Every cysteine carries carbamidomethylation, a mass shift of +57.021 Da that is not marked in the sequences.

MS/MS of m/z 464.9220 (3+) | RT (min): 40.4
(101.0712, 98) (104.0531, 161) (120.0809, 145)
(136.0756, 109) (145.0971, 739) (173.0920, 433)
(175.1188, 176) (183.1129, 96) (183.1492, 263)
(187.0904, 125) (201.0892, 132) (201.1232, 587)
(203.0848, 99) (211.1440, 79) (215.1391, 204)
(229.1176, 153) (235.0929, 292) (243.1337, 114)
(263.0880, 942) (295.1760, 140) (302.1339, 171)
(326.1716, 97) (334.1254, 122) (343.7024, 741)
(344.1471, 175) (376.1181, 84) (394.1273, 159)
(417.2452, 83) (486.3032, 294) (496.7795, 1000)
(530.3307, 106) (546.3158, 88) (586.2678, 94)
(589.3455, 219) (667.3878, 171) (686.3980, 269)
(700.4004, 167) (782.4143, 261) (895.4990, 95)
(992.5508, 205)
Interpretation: TAEVPIDHLLER
Posterior probability: 0.99
Alternatives: none
Formula: C61H101N17O20 | Share of listed intensity explained: 37% | From protein: Enoyl reductase (ER) domain-containing protein (PSYICH_LOCUS2328, A0A9P0CLS0) | Position in protein: 231-242 | Order not fixed by the main ion series: T1-A2, L10-E11
Fragment assignments: 145.0971 -> a2, 173.0920 -> b2, 175.1188 -> y1, 302.1339 -> b3, 326.1716 -> int EVP, 417.2452 -> y3, 496.7795 -> y8++, 530.3307 -> y4, 546.3158 -> y9++, 667.3878 -> y5, 782.4143 -> y6, 895.4990 -> y7, 992.5508 -> y8

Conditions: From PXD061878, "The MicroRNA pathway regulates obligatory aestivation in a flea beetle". Source organism: Psylliodes chrysocephalus. The sample: material: whole body, adult females (pool of 4). Protease used: trypsin. Instrument: Q Exactive (fragmentation by HCD).